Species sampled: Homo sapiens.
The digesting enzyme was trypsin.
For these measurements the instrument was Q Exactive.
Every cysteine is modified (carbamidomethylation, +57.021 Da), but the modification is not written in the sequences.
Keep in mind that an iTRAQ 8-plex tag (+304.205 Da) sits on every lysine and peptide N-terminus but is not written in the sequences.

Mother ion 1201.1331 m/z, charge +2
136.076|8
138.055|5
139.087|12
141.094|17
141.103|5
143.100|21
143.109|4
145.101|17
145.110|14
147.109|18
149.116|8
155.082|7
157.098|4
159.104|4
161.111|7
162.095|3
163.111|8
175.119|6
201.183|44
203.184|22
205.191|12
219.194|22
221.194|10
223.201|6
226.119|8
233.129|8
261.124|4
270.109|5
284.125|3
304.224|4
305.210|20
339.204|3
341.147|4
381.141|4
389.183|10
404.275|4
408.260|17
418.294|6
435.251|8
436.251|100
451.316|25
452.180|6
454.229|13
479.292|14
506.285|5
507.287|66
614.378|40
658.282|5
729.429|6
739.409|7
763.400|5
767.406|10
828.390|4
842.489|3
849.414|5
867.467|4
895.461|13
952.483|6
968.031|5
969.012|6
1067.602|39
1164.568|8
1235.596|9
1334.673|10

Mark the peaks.
- 451.316: y1
- 614.378: y2
- 842.489: y4
- 1067.602: y7
- 436.251: b1
- 507.287: b2
- 767.406: b4
- 895.461: b5
- 952.483: b6
- 1164.568: b8
- 1235.596: b9
- 1334.673: b10
- 408.260: a1
- 479.292: a2
- 739.409: a4
- 867.467: a5
- 155.082: internal GP
- 226.119: internal PGA
- 233.129: internal PY-CO
- 261.124: internal PY
- 270.109: internal GPD
- 284.125: internal PDA
- 339.204: internal PGAL
- 341.147: internal GPDA
- 389.183: internal PYQ
- 454.229: internal PGALD
- 658.282: internal PYQGPD
- 136.076: Y immonium
- 305.210: tag ion

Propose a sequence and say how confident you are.
MAPYQGPDAVPGALDYK
Assignment confidence: 0.99
Alternative assignments: none in contention

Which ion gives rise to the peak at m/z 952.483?
Peak m/z 952.483 -> b6: the first 6 residues (MAPYQG), charge 1+.

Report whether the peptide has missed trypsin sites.
No, none.